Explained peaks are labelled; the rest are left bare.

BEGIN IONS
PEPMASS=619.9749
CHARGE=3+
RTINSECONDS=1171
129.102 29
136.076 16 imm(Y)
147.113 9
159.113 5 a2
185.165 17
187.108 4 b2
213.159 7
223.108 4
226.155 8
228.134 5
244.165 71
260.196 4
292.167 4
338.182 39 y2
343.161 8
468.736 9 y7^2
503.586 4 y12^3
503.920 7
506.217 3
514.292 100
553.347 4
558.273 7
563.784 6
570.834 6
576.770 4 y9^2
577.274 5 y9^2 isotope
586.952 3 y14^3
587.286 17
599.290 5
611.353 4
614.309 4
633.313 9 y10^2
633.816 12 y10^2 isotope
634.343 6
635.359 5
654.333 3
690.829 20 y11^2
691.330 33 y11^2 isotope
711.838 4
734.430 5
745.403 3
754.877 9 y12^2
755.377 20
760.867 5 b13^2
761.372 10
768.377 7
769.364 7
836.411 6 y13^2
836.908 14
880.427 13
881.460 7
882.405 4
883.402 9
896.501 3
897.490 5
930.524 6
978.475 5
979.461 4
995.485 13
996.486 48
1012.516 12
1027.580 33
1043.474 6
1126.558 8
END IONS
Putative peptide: VSYKDLTDAQQRDYR, 0.99
Formula: C79H124N24O28 | Calculated mass: 1856.9017 Da | Protein: Uncharacterized protein (Amuc_1426, B2UKX5) | Organism: Akkermansia muciniphila | Observed mass: 1856.903 Da

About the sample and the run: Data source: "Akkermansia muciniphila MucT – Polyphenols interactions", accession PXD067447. This one is from Akkermansia muciniphila ATCC BAA-835. Recorded for this sample: strain: MucT (ATCC BAA-835); material: cells; medium: basal medium; treatment: vehicle control; time: 21 h. Protein digestion was performed with trypsin. Fragmentation: HCD; instrument: Orbitrap Exploris 480.